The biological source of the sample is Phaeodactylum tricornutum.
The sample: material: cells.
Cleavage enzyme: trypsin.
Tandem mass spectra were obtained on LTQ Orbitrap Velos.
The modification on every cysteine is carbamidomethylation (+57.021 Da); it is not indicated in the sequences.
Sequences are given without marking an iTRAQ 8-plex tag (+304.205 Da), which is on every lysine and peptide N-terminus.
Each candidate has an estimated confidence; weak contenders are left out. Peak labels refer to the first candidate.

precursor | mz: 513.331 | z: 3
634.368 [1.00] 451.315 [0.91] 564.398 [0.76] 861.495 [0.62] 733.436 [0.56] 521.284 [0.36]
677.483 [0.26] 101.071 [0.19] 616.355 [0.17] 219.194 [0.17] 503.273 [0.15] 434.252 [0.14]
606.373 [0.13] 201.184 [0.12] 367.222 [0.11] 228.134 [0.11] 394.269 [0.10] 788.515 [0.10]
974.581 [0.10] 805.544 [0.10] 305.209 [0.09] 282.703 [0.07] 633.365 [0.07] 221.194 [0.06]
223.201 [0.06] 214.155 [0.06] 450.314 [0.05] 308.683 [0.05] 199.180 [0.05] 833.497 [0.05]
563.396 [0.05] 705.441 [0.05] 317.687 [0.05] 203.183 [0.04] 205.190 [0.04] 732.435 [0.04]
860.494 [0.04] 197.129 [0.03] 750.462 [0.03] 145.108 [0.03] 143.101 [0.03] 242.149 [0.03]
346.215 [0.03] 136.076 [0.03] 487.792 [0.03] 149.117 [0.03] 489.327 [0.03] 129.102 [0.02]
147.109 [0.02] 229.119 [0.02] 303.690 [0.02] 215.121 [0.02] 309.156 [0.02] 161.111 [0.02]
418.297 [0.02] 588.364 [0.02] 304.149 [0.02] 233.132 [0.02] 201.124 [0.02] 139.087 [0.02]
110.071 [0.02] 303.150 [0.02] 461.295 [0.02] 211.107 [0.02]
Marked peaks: 451.315 (y(1) +K); 564.398 (y(2) +I); 282.703 (y(2)++); 677.483 (y(3) +L); 805.544 (y(5) +AG); 733.436 (b(4)); 861.495 (b(6) +AG); 974.581 (b(7) +L); 788.515 (y(5)-NH3); 705.441 (a(4)); 833.497 (a(6)); 201.124 (DI-CO internal); 229.119 (DI internal); 242.149 (IAG internal); 305.209 (cleaved tag)
Candidates, best first:
* VTDIAGLIK - very likely
Modified residues: only the fixed ones | Chemical formula: C56[13C]14H124N16[15N]2O19 | Monoisotopic mass: 1536.9701 Da | Bond coverage: 4 of 8 | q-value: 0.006 | Species: Phaeodactylum tricornutum | Measured neutral mass: 1536.971 Da